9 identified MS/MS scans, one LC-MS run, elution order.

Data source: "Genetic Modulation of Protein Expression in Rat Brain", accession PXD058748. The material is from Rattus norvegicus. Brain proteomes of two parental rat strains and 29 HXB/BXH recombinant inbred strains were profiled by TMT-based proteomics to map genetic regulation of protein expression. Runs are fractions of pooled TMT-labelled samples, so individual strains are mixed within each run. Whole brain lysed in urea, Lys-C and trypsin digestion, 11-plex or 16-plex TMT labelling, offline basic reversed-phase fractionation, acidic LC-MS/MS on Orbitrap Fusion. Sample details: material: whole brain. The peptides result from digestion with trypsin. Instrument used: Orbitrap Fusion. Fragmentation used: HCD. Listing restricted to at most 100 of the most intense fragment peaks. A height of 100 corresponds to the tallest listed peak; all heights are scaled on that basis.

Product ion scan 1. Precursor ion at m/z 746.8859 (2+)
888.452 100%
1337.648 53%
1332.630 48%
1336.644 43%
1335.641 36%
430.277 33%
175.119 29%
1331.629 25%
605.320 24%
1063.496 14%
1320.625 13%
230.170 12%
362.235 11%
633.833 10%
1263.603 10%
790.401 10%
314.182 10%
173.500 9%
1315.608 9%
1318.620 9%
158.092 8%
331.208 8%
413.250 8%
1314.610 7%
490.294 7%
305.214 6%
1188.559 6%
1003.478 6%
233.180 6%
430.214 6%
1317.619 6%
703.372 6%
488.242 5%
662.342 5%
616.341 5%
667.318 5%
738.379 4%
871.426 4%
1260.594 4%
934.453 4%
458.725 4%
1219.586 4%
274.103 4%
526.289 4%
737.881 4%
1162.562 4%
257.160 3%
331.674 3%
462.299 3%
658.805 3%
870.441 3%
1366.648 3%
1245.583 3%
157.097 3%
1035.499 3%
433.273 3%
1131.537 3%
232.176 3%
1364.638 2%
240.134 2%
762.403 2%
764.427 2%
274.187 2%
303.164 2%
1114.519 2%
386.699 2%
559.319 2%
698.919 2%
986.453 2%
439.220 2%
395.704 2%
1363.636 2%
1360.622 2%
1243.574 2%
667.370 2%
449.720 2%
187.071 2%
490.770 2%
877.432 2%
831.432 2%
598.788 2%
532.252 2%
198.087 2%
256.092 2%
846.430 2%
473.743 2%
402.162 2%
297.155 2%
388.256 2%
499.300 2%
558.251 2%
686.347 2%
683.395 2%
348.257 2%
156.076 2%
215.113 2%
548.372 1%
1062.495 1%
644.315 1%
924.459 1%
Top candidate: [TMTpro]-GQDGQSGEVGVR
Certainty: 0.99
Molecular formula: C54[13C]7H102N18[15N]2O23
Precursor error: -2.0 ppm
From protein: Lateral signaling target protein 2 homolog (Zfyve28, A0A8I5ZMR3)
Location: 433-444
What each peak is: int. VG 157.10; y1-NH3 158.09; y1 175.12; int. GE 187.07; int. SGE-H2O 256.09; y2-NH3 257.16; int. SGE 274.10; y2 274.19; cleaved tag 305.21; y3-NH3 314.18; y3 331.21; b1 362.24; int. QSGE 402.16; y4-NH3 413.25; y4 430.28; a2 462.30; b2 490.29; y5 559.32; b3 605.32; y6 616.34; b4 662.34; y7-NH3 686.35; y7 703.37; p-H2O++ 737.88; p-NH3++ 738.38; a5 762.40; b5 790.40; y8 831.43; y9-H2O 870.44; y9-NH3 871.43; b6 877.43; y9 888.45; b7 934.45; y10-NH3 986.45; y10 1003.48; a8 1035.50; b8 1063.50; y11-NH3 1114.52; y11 1131.54; b9 1162.56; b10 1219.59

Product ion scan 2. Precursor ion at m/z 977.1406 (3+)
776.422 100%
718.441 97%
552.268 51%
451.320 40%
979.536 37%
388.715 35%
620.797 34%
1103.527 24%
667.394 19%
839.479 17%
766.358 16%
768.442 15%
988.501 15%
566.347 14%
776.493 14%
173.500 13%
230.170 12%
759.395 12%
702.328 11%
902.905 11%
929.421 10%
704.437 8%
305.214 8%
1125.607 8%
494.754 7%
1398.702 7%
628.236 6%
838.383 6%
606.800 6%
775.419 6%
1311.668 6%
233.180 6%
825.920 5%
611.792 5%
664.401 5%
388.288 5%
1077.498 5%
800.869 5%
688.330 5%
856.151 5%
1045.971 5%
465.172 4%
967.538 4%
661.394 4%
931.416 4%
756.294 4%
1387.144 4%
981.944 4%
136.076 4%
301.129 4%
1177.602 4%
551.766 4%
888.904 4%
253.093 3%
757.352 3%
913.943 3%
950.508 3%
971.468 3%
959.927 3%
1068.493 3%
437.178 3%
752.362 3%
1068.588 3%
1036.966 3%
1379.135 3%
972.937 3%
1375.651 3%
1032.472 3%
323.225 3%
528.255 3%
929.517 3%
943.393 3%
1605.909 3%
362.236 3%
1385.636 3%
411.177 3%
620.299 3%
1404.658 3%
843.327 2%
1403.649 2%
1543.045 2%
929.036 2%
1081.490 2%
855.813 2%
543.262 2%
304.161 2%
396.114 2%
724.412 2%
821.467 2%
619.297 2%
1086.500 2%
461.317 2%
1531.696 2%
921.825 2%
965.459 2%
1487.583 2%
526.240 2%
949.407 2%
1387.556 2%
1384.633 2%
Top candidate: [TMTpro]-READPDDHYQSGEGTQATTDK[TMTpro]
Certainty: 0.99
Molecular formula: C109[13C]14H191N31[15N]4O47
Precursor error: +0.6 ppm
From protein: Inositol 1,4,5-trisphosphate-gated calcium channel ITPR1 (Itpr1, P29994)
Location: 1932-1952
What each peak is: immonium Y 136.08; int. DH 253.09; int. HY 301.13; cleaved tag 305.21; b4++ 388.72; y1 451.32; b1 461.32; int. PDDH 465.17; b6++ 494.75; b7-H2O++ 543.26; b7++ 552.27; y2 566.35; b8-H2O++ 611.79; b8++ 620.80; int. PDDHY 628.24; b3 661.39; y3 667.39; b9++ 702.33; int. PDDHYQ 756.29; b10-H2O++ 757.35; b4-NH3 759.40; b10++ 766.36; y4 768.44; b4 776.42; b11-H2O++ 800.87; y5-H2O 821.47; b12++ 838.38; y5 839.48; b13++ 902.91; y14++ 913.94; b14++ 931.42; y6-NH3 950.51; y6 967.54; b15-H2O++ 972.94; b15++ 981.94; b6 988.50; b16-H2O++ 1036.97; b16++ 1045.97; y17-H2O++ 1068.49; y7 1068.59; y17++ 1077.50; b17++ 1081.49; b7-NH3 1086.50; b7 1103.53; y8 1125.61; y10 1311.67; a9 1375.65; b9-H2O 1385.64; y11 1398.70; b9 1403.65; b9 iso1 1404.66; b10 1531.70

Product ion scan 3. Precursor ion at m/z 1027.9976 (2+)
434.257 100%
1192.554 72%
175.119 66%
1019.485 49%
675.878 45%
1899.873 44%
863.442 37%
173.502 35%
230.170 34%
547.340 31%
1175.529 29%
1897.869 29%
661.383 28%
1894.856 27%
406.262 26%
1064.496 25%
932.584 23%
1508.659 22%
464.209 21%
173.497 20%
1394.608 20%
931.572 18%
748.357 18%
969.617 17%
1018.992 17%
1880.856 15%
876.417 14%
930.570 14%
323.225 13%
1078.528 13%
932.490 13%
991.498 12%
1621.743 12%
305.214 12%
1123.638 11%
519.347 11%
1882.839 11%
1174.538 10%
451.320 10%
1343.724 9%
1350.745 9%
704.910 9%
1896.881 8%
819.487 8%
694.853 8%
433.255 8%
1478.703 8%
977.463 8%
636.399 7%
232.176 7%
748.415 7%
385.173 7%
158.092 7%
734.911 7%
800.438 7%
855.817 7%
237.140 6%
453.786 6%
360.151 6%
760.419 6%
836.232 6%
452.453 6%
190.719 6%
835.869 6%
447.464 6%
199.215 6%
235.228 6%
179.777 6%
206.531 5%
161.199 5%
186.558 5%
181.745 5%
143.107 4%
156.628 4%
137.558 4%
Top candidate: [TMTpro]-EINSDQSTQGNISSDR
Certainty: 0.99
Molecular formula: C75[13C]7H136N24[15N]2O35
Precursor error: -1.5 ppm
From protein: Sister chromatid cohesion protein PDS5 homolog A (Pds5a, A4L9P7)
Location: 1219-1234
What each peak is: y1-NH3 158.09; y1 175.12; cleaved tag 305.21; y3-NH3 360.15; a1 406.26; b1 434.26; y4 464.21; a2 519.35; b2 547.34; b3 661.38; y7 748.36; b4 748.42; b5 863.44; y8 876.42; y9 977.46; b6 991.50; p-H2O++ 1018.99; p-NH3++ 1019.49; y10 1064.50; b7 1078.53; y11-H2O 1174.54; y11-NH3 1175.53; y11 1192.55; y13 1394.61; b11 1478.70; y14 1508.66; y15 1621.74

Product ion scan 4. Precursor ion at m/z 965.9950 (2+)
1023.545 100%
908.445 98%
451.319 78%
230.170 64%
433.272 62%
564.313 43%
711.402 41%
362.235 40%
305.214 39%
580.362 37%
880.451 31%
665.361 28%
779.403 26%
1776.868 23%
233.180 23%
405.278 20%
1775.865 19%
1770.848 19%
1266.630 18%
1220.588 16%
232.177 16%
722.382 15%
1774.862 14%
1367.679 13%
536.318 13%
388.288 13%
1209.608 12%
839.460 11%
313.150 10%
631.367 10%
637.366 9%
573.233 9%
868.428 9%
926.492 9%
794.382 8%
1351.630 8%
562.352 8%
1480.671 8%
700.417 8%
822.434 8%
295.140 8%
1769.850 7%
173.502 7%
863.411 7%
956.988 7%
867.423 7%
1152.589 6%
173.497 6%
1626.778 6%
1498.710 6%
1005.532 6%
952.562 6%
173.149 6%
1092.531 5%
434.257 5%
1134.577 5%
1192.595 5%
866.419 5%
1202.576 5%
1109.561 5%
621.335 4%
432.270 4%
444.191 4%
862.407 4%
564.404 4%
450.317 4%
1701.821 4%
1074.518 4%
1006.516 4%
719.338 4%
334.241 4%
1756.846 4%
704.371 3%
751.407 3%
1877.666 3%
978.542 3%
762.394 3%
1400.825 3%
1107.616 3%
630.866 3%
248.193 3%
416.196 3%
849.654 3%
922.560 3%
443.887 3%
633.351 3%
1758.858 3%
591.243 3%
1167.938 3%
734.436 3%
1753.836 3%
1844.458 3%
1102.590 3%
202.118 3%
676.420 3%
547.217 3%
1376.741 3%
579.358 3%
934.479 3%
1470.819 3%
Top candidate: [TMTpro]-GAMTGGEPSQMEK[TMTpro]
Certainty: 0.99
Molecular formula: C68[13C]14H137N17[15N]4O27S2
Precursor error: -1.6 ppm
From protein: MAP7 domain-containing protein 2 (Map7d2, D4A4L4)
Location: 270-282
What each peak is: int. PSQ-H2O 295.14; cleaved tag 305.21; int. PSQ 313.15; a1 334.24; b1 362.24; a2 405.28; b2 433.27; int. PSQM 444.19; y1 451.32; a3 536.32; y2-H2O 562.35; b3 564.31; int. PSQME 573.23; y2 580.36; a4 637.37; b4 665.36; b5-H2O 704.37; y3 711.40; b5 722.38; a6 751.41; b6 779.40; y4-NH3 822.43; y4 839.46; a7 880.45; b7 908.45; y5 926.49; p-H2O++ 956.99; y6-H2O 1005.53; y6-NH3 1006.52; y6 1023.55; b9-H2O 1074.52; b9 1092.53; y7-H2O 1134.58; y7 1152.59; a10 1192.60; b10-H2O 1202.58; y8 1209.61; b10 1220.59; y9 1266.63; b11 1351.63; y10 1367.68; b12 1480.67; y11 1498.71

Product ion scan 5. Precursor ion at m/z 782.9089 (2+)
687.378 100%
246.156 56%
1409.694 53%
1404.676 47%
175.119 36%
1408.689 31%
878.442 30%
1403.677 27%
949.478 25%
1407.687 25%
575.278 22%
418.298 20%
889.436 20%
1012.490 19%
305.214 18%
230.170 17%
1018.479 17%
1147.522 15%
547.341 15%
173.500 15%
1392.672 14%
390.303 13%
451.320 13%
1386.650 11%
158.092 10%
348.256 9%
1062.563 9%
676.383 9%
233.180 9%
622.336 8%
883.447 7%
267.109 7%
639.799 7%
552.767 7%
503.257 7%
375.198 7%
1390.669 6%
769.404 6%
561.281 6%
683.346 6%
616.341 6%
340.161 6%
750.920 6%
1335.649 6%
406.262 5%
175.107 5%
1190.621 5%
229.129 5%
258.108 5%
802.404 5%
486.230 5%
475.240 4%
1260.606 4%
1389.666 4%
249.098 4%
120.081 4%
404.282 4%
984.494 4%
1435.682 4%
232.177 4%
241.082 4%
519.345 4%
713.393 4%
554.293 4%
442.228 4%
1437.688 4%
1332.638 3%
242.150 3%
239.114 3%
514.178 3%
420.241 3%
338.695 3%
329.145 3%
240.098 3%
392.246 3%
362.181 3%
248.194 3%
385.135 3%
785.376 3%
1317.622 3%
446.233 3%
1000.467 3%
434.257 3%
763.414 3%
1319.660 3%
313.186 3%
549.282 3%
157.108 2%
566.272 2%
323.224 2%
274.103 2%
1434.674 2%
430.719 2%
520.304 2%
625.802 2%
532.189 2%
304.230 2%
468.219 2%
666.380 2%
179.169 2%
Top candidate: [TMTpro]-LEESDALQEAR
Certainty: 0.99
Molecular formula: C59[13C]7H110N16[15N]2O25
Precursor error: -2.1 ppm
From protein: Mitochondrial import inner membrane translocase subunit TIM44 (Timm44, O35094)
Location: 92-102
What each peak is: y1-H2O 157.11; y1-NH3 158.09; y1 175.12; y2-NH3 229.13; int. QE-H2O 240.10; int. LQ 242.15; y2 246.16; int. QE 258.11; int. SDA 274.10; cleaved tag 305.21; int. ALQ 313.19; int. QEA 329.15; y3 375.20; a1 390.30; b1 418.30; int. ALQE 442.23; y4-NH3 486.23; y4 503.26; a2 519.35; b2 547.34; y5 616.34; b3 676.38; y6 687.38; b4 763.41; y7-NH3 785.38; y7 802.40; b5 878.44; y8 889.44; b6 949.48; y9-H2O 1000.47; y9 1018.48; b7 1062.56; y10 1147.52; b8 1190.62; b9 1319.66

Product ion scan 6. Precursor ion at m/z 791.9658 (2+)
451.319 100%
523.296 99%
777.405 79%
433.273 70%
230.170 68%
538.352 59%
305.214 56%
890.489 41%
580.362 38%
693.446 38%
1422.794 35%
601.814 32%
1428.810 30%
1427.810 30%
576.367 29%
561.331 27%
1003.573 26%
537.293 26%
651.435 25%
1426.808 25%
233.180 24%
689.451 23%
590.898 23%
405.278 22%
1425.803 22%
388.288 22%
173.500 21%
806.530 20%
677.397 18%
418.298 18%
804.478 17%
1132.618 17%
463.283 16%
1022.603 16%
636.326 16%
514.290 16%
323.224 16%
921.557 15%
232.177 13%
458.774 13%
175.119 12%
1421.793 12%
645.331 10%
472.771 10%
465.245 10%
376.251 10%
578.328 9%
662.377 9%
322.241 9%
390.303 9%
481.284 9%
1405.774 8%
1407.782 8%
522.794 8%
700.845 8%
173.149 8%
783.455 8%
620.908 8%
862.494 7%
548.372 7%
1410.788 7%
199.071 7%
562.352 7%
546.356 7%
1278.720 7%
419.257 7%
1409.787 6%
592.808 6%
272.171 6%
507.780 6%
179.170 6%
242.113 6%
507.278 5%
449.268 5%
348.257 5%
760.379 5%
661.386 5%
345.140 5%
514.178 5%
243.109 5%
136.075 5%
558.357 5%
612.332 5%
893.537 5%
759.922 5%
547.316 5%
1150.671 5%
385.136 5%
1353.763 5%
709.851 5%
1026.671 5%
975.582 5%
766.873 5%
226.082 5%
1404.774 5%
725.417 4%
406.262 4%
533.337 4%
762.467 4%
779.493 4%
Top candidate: [TMTpro]-QQTDILEK[TMTpro]
Certainty: 0.99
Molecular formula: C57[13C]14H121N13[15N]4O22
Precursor error: -3.3 ppm
From protein: Unconventional myosin-IXa (Myo9a, Q9Z1N3)
Location: 1526-1533
What each peak is: cleaved tag 305.21; int. QTD 345.14; a1 405.28; b1 433.27; y1 451.32; a2 533.34; b2 561.33; y2-H2O 562.35; y2 580.36; b3 662.38; y3 693.45; b4-NH3 760.38; b4 777.41; p-NH3++ 783.46; y4 806.53; a5 862.49; b5 890.49; y5 921.56; a6 975.58; b6 1003.57; y6 1022.60; b7 1132.62; y7 1150.67

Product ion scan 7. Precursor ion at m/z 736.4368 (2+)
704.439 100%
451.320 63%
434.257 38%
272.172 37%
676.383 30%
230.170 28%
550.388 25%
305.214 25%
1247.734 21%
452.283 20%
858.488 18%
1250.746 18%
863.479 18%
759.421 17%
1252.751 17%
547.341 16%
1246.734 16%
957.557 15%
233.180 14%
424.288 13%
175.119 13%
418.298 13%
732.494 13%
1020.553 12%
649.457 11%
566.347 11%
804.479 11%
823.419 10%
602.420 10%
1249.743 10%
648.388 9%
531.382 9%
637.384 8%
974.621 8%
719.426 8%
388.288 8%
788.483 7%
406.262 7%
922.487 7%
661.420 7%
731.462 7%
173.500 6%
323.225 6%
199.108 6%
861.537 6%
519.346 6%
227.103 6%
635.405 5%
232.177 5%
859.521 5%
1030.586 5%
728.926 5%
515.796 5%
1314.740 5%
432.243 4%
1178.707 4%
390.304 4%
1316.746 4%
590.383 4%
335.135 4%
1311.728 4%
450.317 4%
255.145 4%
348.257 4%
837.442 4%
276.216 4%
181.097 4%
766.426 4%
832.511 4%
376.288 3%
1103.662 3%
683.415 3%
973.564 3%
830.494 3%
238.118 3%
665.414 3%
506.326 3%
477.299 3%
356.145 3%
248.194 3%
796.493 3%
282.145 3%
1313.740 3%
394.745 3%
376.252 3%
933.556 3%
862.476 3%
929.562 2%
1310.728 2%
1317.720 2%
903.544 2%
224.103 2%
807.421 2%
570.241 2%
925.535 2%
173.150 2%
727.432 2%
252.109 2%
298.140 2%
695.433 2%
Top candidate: [TMTpro]-ELEM[Oxidation]VVK[TMTpro]
Certainty: 0.99
Molecular formula: C53[13C]14H116N10[15N]4O19S
Precursor error: -1.5 ppm
From protein: Ephexin-1 (Ngef, Q5BKC9)
Location: 437-443
What each peak is: cleaved tag 305.21; a1 406.26; b1 434.26; y1 451.32; a2 519.35; b2 547.34; y2 550.39; a3 648.39; y3 649.46; b3 676.38; p-CH4SO++ 704.44; p-H2O++ 727.43; y4-CH4SO 732.49; b4-CH4SO 759.42; y4 796.49; b4 823.42; b5-CH4SO 858.49; y5-CH4SO 861.54; b5 922.49; y5 925.54; b6-CH4SO 957.56; y6-CH4SO 974.62

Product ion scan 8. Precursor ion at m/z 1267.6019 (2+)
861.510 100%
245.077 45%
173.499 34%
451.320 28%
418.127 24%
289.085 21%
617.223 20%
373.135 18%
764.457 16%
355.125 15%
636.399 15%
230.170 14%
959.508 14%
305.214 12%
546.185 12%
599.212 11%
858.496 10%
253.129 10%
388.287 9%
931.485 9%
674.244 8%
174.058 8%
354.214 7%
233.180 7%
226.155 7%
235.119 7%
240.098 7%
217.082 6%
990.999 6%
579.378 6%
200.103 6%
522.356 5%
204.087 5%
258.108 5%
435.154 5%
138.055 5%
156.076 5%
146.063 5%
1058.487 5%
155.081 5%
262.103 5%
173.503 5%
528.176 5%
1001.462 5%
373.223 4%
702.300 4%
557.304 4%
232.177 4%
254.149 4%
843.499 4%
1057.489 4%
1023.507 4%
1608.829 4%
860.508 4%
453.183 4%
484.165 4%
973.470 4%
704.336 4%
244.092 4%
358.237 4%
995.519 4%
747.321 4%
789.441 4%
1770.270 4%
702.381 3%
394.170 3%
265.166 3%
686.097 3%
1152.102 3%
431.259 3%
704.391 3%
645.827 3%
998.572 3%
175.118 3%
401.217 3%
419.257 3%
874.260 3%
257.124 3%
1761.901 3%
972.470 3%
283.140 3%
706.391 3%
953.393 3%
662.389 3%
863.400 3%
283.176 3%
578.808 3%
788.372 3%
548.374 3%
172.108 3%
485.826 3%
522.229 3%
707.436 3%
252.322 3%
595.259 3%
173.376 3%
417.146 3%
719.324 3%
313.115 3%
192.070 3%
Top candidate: [Acetyl]-MDEQAGPGVFFSNNHPGAGGAK[TMTpro]
Certainty: 0.99
Molecular formula: C104[13C]7H165N29[15N]2O35S
Precursor error: -3.5 ppm
What each peak is: a1 146.06; b1 174.06; int. PGV 254.15; int. QAG 257.12; int. AGPG 283.14; b2 289.09; cleaved tag 305.21; int. DEQ-H2O 355.13; int. DEQ 373.14; int. PGVF 401.22; b3 418.13; y1 451.32; int. SNNH 453.18; y2 522.36; b4-H2O 528.18; b4 546.19; y3 579.38; b5-H2O 599.21; b5 617.22; y4 636.40; b6 674.24; y5 707.44; y6 764.46; y7 861.51; y8 998.57

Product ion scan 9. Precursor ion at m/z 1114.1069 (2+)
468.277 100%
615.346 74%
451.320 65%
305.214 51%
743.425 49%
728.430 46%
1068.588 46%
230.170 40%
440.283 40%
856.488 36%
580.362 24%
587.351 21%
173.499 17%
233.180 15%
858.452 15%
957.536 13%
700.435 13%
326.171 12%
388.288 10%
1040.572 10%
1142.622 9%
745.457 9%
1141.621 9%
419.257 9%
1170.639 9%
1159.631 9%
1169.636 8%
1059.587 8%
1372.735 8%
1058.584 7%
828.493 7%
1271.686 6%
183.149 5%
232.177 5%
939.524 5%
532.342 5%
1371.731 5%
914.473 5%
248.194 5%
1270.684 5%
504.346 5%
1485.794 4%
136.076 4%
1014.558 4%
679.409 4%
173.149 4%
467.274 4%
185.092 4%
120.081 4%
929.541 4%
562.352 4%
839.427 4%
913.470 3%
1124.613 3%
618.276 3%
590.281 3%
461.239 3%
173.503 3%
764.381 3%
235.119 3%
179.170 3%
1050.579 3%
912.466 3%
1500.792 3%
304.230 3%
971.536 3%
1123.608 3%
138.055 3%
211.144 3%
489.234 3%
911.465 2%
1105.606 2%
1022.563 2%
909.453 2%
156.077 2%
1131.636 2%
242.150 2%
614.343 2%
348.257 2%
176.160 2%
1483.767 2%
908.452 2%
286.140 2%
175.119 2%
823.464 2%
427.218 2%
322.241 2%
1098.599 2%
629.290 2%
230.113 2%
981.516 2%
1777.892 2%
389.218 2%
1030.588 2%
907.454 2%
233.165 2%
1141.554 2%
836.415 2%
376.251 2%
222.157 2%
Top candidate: [TMTpro]-YFLQTTTPLDYEK[TMTpro]
Certainty: 0.99
Molecular formula: C92[13C]14H161N17[15N]4O30
Precursor error: -3.4 ppm
What each peak is: immonium F 120.08; immonium Y 136.08; int. PL-CO 183.15; int. PL 211.14; int. QT 230.11; int. LQ 242.15; cleaved tag 305.21; int. PLD 326.17; int. FLQ 389.22; int. TPLD 427.22; a1 440.28; y1 451.32; b1 468.28; int. PLDY 489.23; y2-H2O 562.35; y2 580.36; a2 587.35; b2 615.35; int. PLDYE 618.28; a3 700.44; b3 728.43; y3 743.43; a4 828.49; b4 856.49; y4 858.45; a5 929.54; b5-H2O 939.52; b5 957.54; y5 971.54; a6 1030.59; b6-H2O 1040.57; y6-H2O 1050.58; b6 1058.58; b6 iso1 1059.59; y6 1068.59; p-NH3++ 1105.61; a7 1131.64; b7-H2O 1141.62; b7-H2O iso1 1142.62; b7 1159.63; y7 1169.64; y7 iso1 1170.64; y8 1270.68; y8 iso1 1271.69; y9 1371.73; y9 iso1 1372.74